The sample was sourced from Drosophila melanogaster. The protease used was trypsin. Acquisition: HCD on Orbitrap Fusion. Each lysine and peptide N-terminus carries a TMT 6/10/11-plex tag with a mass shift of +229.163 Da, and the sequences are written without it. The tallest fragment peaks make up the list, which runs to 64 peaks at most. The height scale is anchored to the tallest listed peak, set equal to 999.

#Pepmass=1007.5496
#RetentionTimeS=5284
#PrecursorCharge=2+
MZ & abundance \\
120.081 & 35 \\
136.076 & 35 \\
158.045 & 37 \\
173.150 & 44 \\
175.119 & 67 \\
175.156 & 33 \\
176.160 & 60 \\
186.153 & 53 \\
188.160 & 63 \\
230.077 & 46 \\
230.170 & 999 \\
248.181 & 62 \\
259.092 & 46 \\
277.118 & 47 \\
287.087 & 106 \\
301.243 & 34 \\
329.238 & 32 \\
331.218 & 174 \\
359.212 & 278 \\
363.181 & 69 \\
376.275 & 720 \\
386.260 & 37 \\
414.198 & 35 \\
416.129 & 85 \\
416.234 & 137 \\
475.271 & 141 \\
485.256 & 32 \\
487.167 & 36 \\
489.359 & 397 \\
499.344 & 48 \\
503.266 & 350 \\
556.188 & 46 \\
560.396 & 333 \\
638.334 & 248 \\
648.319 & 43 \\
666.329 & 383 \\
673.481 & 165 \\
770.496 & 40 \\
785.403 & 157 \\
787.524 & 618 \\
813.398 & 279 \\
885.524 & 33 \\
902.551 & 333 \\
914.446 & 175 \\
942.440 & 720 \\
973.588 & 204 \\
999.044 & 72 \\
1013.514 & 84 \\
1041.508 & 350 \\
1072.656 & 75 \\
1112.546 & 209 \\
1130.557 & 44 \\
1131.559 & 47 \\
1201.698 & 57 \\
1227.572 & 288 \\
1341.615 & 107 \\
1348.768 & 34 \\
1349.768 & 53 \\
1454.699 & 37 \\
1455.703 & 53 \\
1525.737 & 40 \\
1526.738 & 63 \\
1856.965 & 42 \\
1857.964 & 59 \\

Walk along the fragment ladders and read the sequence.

Converting the precursor at m/z 1007.5496 (2+) to neutral mass gives 2013.085 Da.

We read the y series from the C-terminus, starting from water plus a proton (19.018):
y1 376.275: +357.257 = K(+229.16)
y2 489.359: +113.084 = L/I
y3 560.396: +71.037 = A
y4 673.481: +113.085 = L/I
y5 787.524: +114.043 = N
y6 902.551: +115.027 = D
y7 973.588: +71.037 = A
y8 1072.656: +99.068 = V
y9 1201.698: +129.042 = E
y10 1348.768: +147.070 = F
Going from the last y ion to the whole peptide (MH+): 665.32 = unidentified residues

With a proton (1.007) as the starting point, the b ladder from the N-terminus reads:
b1 359.212: +358.205 = E with the terminal +229.16
b2 416.234: +57.022 = G
b3 503.266: +87.032 = S
b4 666.329: +163.063 = Y
b5 813.398: +147.069 = F
b6 942.440: +129.042 = E
b7 1041.508: +99.068 = V
b8 1112.546: +71.038 = A
b9 1227.572: +115.026 = D
b10 1341.615: +114.043 = N
b11 1454.699: +113.084 = L/I
b12 1525.737: +71.038 = A
From the final b ion to the full peptide (MH+, water subtracted): 470.34 = a mass that would fit K(+229.16) + L/I

EGSYFEVADNLALK, calculated mass 2013.082 Da, is the peptide that was matched. Telling L from I takes more than these masses.

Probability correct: 99%
Labelled peaks: 376.275: y1; 489.359: y2; 560.396: y3; 673.481: y4; 787.524: y5; 902.551: y6; 973.588: y7; 1072.656: y8; 1201.698: y9; 1348.768: y10; 359.212: b1; 416.234: b2; 503.266: b3; 666.329: b4; 813.398: b5; 942.440: b6; 1041.508: b7; 1112.546: b8; 1227.572: b9; 1341.615: b10; 1454.699: b11; 1525.737: b12; 770.496: y5-NH3; 885.524: y6-NH3; 485.256: b3-H2O; 648.319: b4-H2O; 331.218: a1; 475.271: a3; 638.334: a4; 785.403: a5; 914.446: a6; 1013.514: a7; 999.044: precursor-NH3++; 230.077: internal DN; 277.118: internal FE; 414.198: internal ADNL; 120.081: imm. F; 136.076: imm. Y; 230.170: tag ion; 1349.768: y10 M+1; 1455.703: b11 M+1; 1526.738: b12 M+1